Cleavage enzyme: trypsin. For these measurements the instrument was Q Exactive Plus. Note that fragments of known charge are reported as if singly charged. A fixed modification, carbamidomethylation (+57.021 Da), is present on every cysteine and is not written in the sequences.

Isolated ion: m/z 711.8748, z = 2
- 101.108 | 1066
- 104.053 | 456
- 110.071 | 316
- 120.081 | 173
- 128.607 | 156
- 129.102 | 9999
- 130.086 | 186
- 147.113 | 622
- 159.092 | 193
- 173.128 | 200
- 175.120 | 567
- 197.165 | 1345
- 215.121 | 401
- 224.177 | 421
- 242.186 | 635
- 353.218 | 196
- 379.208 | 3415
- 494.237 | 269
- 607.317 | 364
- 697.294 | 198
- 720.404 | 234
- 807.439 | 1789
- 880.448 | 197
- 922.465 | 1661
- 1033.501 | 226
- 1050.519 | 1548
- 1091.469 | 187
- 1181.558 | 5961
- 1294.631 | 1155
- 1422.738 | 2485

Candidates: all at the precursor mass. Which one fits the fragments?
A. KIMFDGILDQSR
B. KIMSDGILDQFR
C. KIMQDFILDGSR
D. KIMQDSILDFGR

D (KIMQDSILDFGR). The counts of b and y ions that match are 5 for A, 5 for B, 7 for C and 11 for D.

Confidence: very high
Marked peaks:
a1: 101.108
Imm-M: 104.053
Imm-F: 120.081
y1: 175.120
b2-18: 224.177
b2: 242.186
y3: 379.208
y4: 494.237
y5: 607.317
y6: 720.404
y7: 807.439
y8: 922.465
y9-17: 1033.501
y9: 1050.519
y10: 1181.558
y11: 1294.631
p: 1422.738